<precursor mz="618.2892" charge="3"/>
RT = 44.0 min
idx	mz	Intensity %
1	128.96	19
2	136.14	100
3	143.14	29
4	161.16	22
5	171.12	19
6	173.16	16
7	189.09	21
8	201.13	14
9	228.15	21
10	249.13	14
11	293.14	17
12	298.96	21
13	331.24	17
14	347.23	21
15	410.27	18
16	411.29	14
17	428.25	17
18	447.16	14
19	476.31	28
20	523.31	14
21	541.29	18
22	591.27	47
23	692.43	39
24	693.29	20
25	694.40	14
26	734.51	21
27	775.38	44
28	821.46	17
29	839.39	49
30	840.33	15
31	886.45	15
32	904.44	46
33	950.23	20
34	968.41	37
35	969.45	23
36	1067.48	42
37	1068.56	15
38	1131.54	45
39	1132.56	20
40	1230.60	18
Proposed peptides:
  STGISLYYEM(+15.99)TDESLK: very strong
PTMs: oxidation on M10 | Formula: C80H125N17O31S | Calculated mass: 1851.8448 Da | Intensity explained: 58% | Backbone bonds with an ion: 8 of 15 | From protein: Elongation factor 2 (LOS1, Q9ASR1) | Order not shown by the fragments: S1-T2, G3-Y7, S14-K16
Assignments: immonium Y = 136.14 | a2 = 161.16 | b2-H2O = 171.12 | b2 = 189.09 | b3-H2O = 228.15 | a4 = 331.24 | y3 = 347.23 | b5-H2O = 428.25 | y4 = 476.31 | b6-H2O = 541.29 | y5 = 591.27 | y6 = 692.43 | y6 13C = 693.29 | y7-H2O = 821.46 | y7 = 839.39 | y7 13C = 840.33 | y8 = 968.41 | y8 13C = 969.45 | y9 = 1131.54 | y9 13C = 1132.56

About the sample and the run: Material from Arabidopsis thaliana was analysed. Enzyme used for proteolysis: trypsin. Spectrometer: Orbitrap Fusion. The fragment scans are low resolution (about ±0.5 m/z).